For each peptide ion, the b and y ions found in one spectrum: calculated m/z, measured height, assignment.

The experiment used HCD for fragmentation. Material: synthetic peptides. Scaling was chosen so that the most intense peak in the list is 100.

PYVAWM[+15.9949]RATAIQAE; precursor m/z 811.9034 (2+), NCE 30
148.0604 : 36 y1
219.0975 : 20 y2
261.1234 : 100 b2
347.1561 : 21 y3
360.1918 : 45 b3
431.2289 : 23 b4
460.2402 : 6 y4
496.2446 : 6 b8(2+)
546.7684 : 23 b9(2+)
582.2869 : 52 b10(2+)
617.3082 : 5 b5
638.8290 : 22 b11(2+)
702.8583 : 24 b12(2+)
703.3621 : 26 y7
738.3768 : 13 b13(2+)
859.4632 : 8 y8
991.4818 : 7 b8
1006.4986 : 11 y9
1092.5295 : 11 b9
1163.5667 : 30 b10
1192.5779 : 14 y10
1263.6150 : 26 y11
1276.6506 : 44 b11
1362.6835 : 12 y12

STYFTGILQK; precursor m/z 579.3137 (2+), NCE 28
147.1128 : 19 y1
189.0870 : 29 b2
275.1714 : 10 y2
352.1503 : 12 b3
388.2554 : 18 y3
485.2738 : 8 y8(2+)
499.2187 : 3 b4
501.3395 : 4 y4
558.3610 : 40 y5
600.2664 : 2 b5
657.2878 : 2 b6
659.4086 : 94 y6
806.4771 : 100 y7
969.5404 : 81 y8

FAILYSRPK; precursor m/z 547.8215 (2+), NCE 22
147.1128 : 8 y1
219.1128 : 51 b2
244.1656 : 16 y2
332.1969 : 68 b3
382.2267 : 5 y6(2+)
400.2667 : 9 y3
438.7687 : 75 y7(2+)
445.2809 : 20 b4
474.2873 : 15 y8(2+)
487.2987 : 44 y4
608.3442 : 6 b5
650.3621 : 98 y5
763.4461 : 100 y6
851.4774 : 18 b7
876.5302 : 30 y7
947.5673 : 4 y8

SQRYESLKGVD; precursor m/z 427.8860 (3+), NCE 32
134.0448 : 100 y1
186.6031 : 16 b3(2+)
216.0979 : 23 b2
233.1132 : 9 y2
268.1348 : 16 b4(2+)
290.1347 : 3 y3
332.6561 : 6 b5(2+)
372.1990 : 55 b3
418.2296 : 83 y4
525.2723 : 52 b9(2+)
531.3137 : 24 y5
533.7800 : 46 y9(2+)
535.2623 : 26 b4
574.8066 : 9 b10(2+)
597.8093 : 17 y10(2+)
618.3457 : 34 y6
664.3049 : 24 b5
747.3883 : 5 y7
751.3369 : 17 b6
864.4210 : 24 b7
992.5160 : 4 b8
1049.5375 : 2 b9

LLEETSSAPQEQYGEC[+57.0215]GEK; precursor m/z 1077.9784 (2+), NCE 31
227.1754 : 29 b2
276.1554 : 1 y2
333.1768 : 9 y3
356.2180 : 16 b3
485.2606 : 10 b4
493.2075 : 21 y4
586.3083 : 6 b5
622.2501 : 6 y5
662.7773 : 9 y11(2+)
673.3403 : 2 b6
679.2715 : 34 y6
698.2959 : 2 y12(2+)
760.3723 : 2 b7
831.4094 : 3 b8
842.3349 : 22 y7
970.3935 : 10 y8
1099.4360 : 10 y9
1227.4946 : 3 y10
1324.5474 : 100 y11
1395.5845 : 17 y12
1482.6166 : 12 y13
1569.6486 : 10 y14
1670.6963 : 6 y15
1799.7389 : 2 y16
1928.7815 : 1 y17

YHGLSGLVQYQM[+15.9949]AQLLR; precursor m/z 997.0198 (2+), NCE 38
175.1190 : 17 y1
288.2030 : 4 y2
301.1295 : 100 b2
358.1510 : 62 b3
401.2871 : 4 y3
471.2350 : 7 b4
529.3456 : 4 y4
558.2671 : 2 b5
600.3828 : 9 y5
615.2885 : 6 b6
728.3726 : 8 b7
747.4182 : 2 y6
827.4410 : 5 b8
875.4767 : 1 y7
955.4996 : 2 b9
1038.5400 : 2 y8
1166.5986 : 4 y9
1265.6671 : 2 y10

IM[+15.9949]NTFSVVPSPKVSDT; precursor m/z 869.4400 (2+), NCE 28
120.0655 : 1 y1
235.0925 : 1 y2
261.1267 : 25 b2
322.1245 : 1 y3
375.1697 : 10 b3
421.1929 : 1 y4
476.2173 : 16 b4
549.2878 : 3 y5
623.2858 : 6 b5
646.3406 : 36 y6
682.3588 : 1 y13(2+)
708.8814 : 2 b13(2+)
710.3178 : 2 b6
733.3727 : 6 y7
739.3803 : 1 y14(2+)
752.3974 : 1 b14(2+)
809.3862 : 5 b7
809.9109 : 2 b15(2+)
812.8980 : 1 y15(2+)
830.4254 : 100 y8
908.4546 : 7 b8
929.4938 : 33 y9
1005.5074 : 1 b9
1028.5623 : 9 y10
1092.5394 : 1 b10
1115.5942 : 21 y11
1262.6627 : 14 y12
1363.7103 : 5 y13
1416.7555 : 1 b13
1477.7533 : 14 y14
1624.7887 : 1 y15

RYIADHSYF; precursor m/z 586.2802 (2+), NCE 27
166.0863 : 4 y1
329.1496 : 17 y2
378.6930 : 42 b6(2+)
416.1816 : 3 y3
422.2090 : 100 b7(2+)
433.2558 : 2 b3
503.7407 : 40 b8(2+)
553.2405 : 5 y4
619.3198 : 23 b5
668.2675 : 2 y5
756.3787 : 25 b6
843.4108 : 20 b7
1015.4520 : 1 y8